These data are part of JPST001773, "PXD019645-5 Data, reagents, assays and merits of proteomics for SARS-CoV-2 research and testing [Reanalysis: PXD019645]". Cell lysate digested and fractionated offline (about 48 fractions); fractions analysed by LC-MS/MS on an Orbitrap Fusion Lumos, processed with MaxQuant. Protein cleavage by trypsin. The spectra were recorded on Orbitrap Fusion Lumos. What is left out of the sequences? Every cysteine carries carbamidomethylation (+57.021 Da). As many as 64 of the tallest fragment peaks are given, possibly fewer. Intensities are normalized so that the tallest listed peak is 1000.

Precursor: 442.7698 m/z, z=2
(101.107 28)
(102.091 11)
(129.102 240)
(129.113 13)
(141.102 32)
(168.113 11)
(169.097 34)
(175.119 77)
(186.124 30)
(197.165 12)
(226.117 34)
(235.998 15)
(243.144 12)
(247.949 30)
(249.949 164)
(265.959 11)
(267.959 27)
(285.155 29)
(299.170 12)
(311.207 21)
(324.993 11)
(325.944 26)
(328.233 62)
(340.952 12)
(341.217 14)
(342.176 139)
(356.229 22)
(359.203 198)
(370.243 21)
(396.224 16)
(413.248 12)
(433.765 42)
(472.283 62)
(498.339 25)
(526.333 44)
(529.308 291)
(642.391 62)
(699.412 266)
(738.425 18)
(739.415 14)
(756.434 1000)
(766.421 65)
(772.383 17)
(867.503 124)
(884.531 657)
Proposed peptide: KNLGISPR
Posterior probability: 40%
Other contenders: KNLIGSPR [30%]; anything else [30%]
Measured neutral mass: 883.525 Da
Ions assigned for the first candidate: 175.119 y1 | 359.203 y3 | 472.283 y4 | 529.308 y5 | 642.391 y6 | 756.434 y7 | 243.144 b2 | 356.229 b3 | 413.248 b4 | 526.333 b5 | 342.176 y3-NH3 | 738.425 y7-H2O | 226.117 b2-NH3 | 396.224 b4-NH3 | 101.107 a1 | 328.233 a3 | 498.339 a5 | 433.765 parent-H2O++ | 884.531 parent | 285.155 int. NLG | 129.113 R immonium